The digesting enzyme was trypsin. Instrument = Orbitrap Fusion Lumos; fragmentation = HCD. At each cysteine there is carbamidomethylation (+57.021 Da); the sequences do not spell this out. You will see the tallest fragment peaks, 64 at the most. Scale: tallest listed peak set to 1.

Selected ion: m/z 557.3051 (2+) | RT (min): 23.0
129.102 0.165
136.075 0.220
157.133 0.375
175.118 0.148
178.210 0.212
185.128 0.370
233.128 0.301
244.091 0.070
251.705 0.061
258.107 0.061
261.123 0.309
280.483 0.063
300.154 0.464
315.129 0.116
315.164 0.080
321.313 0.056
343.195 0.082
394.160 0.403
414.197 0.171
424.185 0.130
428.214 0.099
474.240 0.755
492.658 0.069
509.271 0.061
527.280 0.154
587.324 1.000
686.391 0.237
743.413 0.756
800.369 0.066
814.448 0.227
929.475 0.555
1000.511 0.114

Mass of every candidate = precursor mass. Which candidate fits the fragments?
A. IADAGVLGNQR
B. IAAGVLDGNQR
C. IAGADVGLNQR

Option: A; peptide: IADAGVLGNQR. Matches among the b and y ions: 12 for A, 5 for B and 8 for C.

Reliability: 99%
Matched peaks:
175.118	y1
474.240	y4
587.324	y5
686.391	y6
743.413	y7
814.448	y8
929.475	y9
1000.511	y10
185.128	b2
300.154	b3
428.214	b5
527.280	b6
509.271	b6-H2O
157.133	a2
244.091	internal DAG
258.107	internal ADA
315.129	internal ADAG